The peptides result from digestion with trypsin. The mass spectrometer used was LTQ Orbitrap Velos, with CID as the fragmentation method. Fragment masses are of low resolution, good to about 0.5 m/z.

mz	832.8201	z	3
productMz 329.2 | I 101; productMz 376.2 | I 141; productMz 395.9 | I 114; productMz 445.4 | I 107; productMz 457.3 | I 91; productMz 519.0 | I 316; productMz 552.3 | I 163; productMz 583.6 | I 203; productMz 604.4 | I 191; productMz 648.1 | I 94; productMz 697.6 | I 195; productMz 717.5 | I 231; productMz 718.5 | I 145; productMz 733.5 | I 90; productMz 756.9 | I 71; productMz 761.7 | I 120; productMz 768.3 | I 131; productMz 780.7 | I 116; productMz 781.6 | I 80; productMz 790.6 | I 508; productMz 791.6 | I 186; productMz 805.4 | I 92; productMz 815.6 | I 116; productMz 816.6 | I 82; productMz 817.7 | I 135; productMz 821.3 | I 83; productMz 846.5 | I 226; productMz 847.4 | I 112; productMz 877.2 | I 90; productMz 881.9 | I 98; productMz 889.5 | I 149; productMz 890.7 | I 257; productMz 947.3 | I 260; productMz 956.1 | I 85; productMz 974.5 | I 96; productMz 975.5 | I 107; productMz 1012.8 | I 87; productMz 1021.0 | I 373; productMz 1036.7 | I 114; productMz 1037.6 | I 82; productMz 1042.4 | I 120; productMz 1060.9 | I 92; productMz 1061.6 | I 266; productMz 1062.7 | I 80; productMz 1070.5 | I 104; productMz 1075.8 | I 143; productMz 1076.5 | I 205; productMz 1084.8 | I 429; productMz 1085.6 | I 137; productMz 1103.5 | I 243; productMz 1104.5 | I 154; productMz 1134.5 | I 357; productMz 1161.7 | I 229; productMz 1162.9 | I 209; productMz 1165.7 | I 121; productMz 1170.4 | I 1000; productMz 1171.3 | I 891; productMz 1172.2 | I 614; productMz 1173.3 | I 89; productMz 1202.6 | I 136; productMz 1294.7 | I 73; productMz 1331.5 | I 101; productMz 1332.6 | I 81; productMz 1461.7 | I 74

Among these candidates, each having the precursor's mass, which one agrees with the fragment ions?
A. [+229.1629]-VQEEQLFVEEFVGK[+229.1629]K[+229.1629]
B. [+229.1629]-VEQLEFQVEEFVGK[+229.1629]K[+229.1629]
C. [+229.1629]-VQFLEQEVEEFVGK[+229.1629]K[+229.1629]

C, that is, [+229.1629]-VQFLEQEVEEFVGK[+229.1629]K[+229.1629]. Matching b and y ions: 22 for A, 22 for B and 28 for C.

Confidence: 0.99
Ion assignments:
ion	m/z
b1	329.2
y1	376.2
y3++	395.9
y4++	445.4
b2	457.3
y5++	519.0
b7++	552.3
y6++	583.6
b3	604.4
y7++	648.1
y8++	697.6
b4	717.5
y2	733.5
y3	790.6
y3 M+1	791.6
b5	846.5
b5 M+1	847.4
y4	889.5
y11++	890.7
y12++	947.3
b6	974.5
y13++	1021.0
y5	1036.7
y5 M+1	1037.6
y14++	1084.8
b7	1103.5
b7 M+1	1104.5
y6	1165.7
b8	1202.6
y7	1294.7
b9	1331.5
b9 M+1	1332.6